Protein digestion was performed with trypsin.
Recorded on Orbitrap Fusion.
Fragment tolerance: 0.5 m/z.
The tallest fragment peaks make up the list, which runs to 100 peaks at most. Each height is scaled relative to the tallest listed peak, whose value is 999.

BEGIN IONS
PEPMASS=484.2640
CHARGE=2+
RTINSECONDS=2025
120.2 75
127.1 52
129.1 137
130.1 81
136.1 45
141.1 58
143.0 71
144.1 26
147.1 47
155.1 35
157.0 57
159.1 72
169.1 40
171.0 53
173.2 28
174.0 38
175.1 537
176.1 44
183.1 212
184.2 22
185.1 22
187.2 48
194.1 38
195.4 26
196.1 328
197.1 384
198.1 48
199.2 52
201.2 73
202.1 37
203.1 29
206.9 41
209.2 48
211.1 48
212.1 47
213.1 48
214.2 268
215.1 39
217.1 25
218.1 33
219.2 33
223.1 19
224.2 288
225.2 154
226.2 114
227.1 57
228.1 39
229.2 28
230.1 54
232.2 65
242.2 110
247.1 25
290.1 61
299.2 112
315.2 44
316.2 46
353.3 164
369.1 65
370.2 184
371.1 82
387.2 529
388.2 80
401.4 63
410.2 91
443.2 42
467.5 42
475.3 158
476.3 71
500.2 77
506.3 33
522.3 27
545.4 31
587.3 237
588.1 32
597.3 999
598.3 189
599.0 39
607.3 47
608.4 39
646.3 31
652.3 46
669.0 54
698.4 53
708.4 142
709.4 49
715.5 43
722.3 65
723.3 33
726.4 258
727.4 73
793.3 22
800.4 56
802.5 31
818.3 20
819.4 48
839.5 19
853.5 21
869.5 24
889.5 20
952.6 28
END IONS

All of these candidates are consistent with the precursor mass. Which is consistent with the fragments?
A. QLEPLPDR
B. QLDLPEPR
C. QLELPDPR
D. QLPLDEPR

A
In terms of matched b and y ions, the counts are 11 for A, 6 for B, 9 for C and 7 for D.

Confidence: secure
Identified fragments: y1 at 175.1, y2 at 290.1, y3 at 387.2, y4 at 500.2, y5 at 597.3, y5^2+ at 299.2, y6 at 726.4, y7 at 839.5, b2 at 242.2, b3 at 371.1, b7 at 793.3, y3-H2O at 369.1, y3-NH3 at 370.2, y6-H2O at 708.4, b2-H2O at 224.2, b3-H2O at 353.3, a2 at 214.2, precursor-H2O^2+ at 475.3, y3 13C at 388.2, y5 13C at 598.3, y6 13C at 727.4